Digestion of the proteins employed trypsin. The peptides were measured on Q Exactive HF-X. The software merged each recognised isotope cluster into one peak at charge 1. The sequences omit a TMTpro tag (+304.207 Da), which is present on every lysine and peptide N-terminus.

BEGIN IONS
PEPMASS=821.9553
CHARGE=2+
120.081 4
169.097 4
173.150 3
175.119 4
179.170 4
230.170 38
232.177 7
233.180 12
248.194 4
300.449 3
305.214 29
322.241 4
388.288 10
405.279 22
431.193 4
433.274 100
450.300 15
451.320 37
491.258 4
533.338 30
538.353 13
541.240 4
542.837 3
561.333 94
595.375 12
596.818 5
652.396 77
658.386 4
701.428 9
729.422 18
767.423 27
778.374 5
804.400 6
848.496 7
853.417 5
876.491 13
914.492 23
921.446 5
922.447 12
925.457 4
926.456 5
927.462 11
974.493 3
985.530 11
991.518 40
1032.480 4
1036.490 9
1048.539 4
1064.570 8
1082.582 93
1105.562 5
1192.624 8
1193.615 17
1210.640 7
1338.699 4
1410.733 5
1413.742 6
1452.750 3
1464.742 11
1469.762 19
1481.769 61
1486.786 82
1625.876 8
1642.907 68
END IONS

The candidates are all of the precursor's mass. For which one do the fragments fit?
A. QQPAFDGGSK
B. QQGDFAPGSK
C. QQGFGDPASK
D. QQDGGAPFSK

Answer: A
Matched b and y ions per candidate: 17 for A, 9 for B, 7 for C and 7 for D.

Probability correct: 99%
Peak assignments: [(451.320, "y1+"), (538.353, "y2+"), (595.375, "y3+"), (652.396, "y4+"), (767.423, "y5+"), (914.492, "y6+"), (985.530, "y7+"), (1082.582, "y8+"), (1210.640, "y9+"), (433.274, "b1+"), (561.333, "b2+"), (658.386, "b3+"), (729.422, "b4+"), (876.491, "b5+"), (991.518, "b6+"), (1048.539, "b7+"), (1105.562, "b8+"), (1064.570, "y8-H2O+"), (1192.624, "y9-H2O+"), (1193.615, "y9-NH3+"), (596.818, "y9-H2O++"), (974.493, "b6-NH3+"), (405.279, "a1+"), (533.338, "a2+"), (701.428, "a4+"), (848.496, "a5+"), (1642.907, "prec+"), (169.097, "int(PA)"), (431.193, "int(PAFD)"), (120.081, "F immonium"), (305.214, "whole tag")]